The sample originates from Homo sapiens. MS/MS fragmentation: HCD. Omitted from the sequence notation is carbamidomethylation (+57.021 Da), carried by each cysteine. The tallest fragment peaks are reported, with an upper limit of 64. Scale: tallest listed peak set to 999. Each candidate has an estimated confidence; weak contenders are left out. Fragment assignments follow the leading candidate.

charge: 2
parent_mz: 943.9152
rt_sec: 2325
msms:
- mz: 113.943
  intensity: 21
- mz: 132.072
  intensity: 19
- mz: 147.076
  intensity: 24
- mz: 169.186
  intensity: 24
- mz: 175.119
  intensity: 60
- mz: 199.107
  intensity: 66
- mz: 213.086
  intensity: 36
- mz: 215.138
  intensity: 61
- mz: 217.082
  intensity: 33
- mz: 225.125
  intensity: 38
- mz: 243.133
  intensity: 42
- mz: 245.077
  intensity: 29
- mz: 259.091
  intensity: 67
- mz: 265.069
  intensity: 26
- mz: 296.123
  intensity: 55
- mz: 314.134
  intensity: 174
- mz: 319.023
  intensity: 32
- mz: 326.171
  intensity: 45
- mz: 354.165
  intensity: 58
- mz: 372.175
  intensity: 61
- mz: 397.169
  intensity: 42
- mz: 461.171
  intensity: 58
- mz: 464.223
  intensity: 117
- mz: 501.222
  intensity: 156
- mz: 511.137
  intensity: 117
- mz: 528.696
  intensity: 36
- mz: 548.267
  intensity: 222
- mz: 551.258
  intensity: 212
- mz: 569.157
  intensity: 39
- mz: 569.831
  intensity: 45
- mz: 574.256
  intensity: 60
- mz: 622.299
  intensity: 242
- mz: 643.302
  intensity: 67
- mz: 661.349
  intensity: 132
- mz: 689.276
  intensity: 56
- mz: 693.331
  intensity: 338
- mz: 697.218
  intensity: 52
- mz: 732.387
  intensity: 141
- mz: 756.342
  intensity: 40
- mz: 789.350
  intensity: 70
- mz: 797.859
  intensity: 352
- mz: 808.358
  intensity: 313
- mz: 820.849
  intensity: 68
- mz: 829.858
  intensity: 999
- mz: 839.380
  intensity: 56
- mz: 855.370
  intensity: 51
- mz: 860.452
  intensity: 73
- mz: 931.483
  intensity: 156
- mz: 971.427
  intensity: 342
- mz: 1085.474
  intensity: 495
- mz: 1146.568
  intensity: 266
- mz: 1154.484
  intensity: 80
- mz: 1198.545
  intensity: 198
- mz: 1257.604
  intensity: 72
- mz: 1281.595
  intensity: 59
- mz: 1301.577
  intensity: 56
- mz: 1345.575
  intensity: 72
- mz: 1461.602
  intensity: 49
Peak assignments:
- y1 +R, 175.12
- y4 +GTM, 464.22
- y5 +S, 551.26
- y6 +A, 622.30
- y7 +A, 693.33
- y8 +D, 808.36
- y9 +Y, 971.43
- y10 +N, 1085.47
- y11 +L, 1198.55
- y12 +M(+15.99), 1345.58
- y15(2+) +PTD, 829.86
- b3 +IDP, 326.17
- b6 +TDM(+15.99), 689.28
- y15-CH4SO(2+), 797.86
- y15-H2O(2+), 820.85
- int. PT, 199.11
- int. DP, 213.09
- int. TD, 217.08
- int. DPT-H2O, 296.12
- int. DPT, 314.13
- int. PTDM(+15.99), 461.17
- int. PTDM(+15.99)L, 574.26
Candidates, best first: {"IDPTDM(+15.99)LNYDAASGTMR": 0.99}
PTMs: oxidation on M6; Calculated monoisotopic mass: 1885.8186 Da; Intensity explained: 63%; Source protein: Chloride channel CLIC-like protein 1 (CLCC1, Q96S66); Protein positions: 24-40; Organism: Homo sapiens; Residues whose order the peaks leave open: I1-D2, T4-D5, G14-M16